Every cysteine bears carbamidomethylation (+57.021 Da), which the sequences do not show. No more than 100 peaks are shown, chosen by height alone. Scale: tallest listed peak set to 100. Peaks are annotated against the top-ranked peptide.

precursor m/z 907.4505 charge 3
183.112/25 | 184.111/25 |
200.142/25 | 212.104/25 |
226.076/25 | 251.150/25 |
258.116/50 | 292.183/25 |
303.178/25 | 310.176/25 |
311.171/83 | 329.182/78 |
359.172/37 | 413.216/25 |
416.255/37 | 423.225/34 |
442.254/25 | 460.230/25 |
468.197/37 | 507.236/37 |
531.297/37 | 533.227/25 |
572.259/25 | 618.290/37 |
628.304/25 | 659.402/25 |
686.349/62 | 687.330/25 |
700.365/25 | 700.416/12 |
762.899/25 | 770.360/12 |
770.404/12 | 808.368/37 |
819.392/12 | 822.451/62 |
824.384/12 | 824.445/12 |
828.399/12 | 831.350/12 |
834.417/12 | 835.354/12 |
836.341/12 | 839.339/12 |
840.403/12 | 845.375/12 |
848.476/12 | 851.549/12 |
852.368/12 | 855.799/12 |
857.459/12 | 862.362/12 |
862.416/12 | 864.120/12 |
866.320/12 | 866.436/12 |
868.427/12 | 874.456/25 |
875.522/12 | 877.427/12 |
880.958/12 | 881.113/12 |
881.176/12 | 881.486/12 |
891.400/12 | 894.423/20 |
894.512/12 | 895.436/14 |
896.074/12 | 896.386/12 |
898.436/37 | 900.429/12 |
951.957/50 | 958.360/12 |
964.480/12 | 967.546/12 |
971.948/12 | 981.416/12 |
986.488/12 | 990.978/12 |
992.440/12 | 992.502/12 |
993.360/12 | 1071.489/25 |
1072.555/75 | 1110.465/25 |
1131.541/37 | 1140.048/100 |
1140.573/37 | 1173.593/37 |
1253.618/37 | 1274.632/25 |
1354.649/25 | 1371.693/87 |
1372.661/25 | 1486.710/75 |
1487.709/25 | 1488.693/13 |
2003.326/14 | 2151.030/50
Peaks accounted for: y2 303.178, y3 416.255, y4 531.297, y6 822.451, y8 1072.555, y9 1173.593, y10 1274.632, y11 1371.693, y11 2+ 686.349, y12 1486.710, y16 2+ 951.957, y18 2151.030, y19 2+ 1140.048, y21 2+ 1253.618, b3 329.182, b9 992.502, y11-NH3 1354.649, y19-NH3 2+ 1131.541, b3-H2O 311.171, b6-NH3 700.365, y12 isotope 1487.709
Suggested sequence: ITNLQFTSSLEDPTTSYYKDLQR
Confidence: very high, 99%
Alternatives: nothing close
PTMs: none | Chemical formula: C120H186N30O42 | Precursor error: -1.6 ppm | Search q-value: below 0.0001

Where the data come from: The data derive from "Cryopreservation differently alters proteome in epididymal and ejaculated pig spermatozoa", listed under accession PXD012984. Sample organism: Sus scrofa domesticus. Recorded for this sample: material: spermatozoa. The protease here was trypsin. Instrument: TripleTOF 5600.